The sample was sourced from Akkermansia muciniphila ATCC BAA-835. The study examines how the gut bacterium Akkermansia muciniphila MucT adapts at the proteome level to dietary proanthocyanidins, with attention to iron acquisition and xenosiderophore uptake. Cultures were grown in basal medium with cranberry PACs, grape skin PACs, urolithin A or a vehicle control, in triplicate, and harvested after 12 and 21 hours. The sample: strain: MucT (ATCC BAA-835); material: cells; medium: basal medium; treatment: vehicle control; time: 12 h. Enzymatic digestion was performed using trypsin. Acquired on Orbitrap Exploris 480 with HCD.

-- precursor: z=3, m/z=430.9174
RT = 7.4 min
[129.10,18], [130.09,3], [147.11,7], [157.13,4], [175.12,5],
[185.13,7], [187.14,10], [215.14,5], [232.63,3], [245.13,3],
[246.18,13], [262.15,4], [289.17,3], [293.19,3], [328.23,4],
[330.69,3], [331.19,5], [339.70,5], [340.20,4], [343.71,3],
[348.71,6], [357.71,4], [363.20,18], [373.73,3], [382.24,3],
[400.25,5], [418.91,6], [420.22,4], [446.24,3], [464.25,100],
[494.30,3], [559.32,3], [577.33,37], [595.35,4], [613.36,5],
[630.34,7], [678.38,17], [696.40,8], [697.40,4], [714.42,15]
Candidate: KKAPSTTITTSR (prob. 99%)
Formula: C54H99N17O19; Monoisotopic mass: 1289.7303 Da; Mass error: +0.0 ppm; Share of listed intensity explained: 76%; Bond coverage: 8 of 11; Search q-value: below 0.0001; Taxon: Akkermansia muciniphila; Measured neutral mass: 1289.730 Da
Peak annotations:
129.10  b2^2+
175.12  y1
187.14  int. TI-CO
215.14  int. TI
232.63  y4^2+
245.13  y2-NH3
262.15  y2
328.23  b3
330.69  y6-H2O^2+
348.71  b7-H2O^2+
357.71  b7^2+
363.20  y3
446.24  y4-H2O
464.25  y4
494.30  b5-H2O
559.32  y5-H2O
577.33  y5
595.35  b6-H2O
613.36  b6
678.38  y6
696.40  b7-H2O
714.42  b7